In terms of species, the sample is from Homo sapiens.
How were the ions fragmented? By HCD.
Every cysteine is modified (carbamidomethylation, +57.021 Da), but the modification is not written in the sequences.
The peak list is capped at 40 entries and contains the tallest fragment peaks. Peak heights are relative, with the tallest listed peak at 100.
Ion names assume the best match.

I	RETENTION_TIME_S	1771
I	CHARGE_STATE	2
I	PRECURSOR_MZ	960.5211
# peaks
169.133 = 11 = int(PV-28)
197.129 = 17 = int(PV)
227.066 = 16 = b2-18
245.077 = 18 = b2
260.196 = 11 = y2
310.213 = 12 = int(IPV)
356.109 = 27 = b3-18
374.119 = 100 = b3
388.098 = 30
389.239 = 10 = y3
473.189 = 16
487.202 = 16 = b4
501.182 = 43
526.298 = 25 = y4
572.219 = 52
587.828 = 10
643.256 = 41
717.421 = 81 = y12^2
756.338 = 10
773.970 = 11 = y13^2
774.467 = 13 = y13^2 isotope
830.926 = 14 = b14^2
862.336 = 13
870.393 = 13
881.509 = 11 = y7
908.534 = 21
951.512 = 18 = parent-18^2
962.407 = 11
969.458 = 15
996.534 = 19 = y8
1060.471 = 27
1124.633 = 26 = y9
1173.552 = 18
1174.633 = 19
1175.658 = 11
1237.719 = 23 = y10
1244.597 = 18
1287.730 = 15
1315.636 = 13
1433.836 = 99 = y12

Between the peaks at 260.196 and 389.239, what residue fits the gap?
That is a gap of 129.043, so it matches glutamate (E) (residue mass 129.043).

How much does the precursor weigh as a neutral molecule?
1919.028 Da, where the mass equals 2 times (m/z − 1.00728).

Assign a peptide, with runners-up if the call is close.
EDEIPVLKDELIHELK (0.99)

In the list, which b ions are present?
b2, b3, b4 and b14.

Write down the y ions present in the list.
y2, y3, y4, y7, y8, y9, y10, y12 and y13.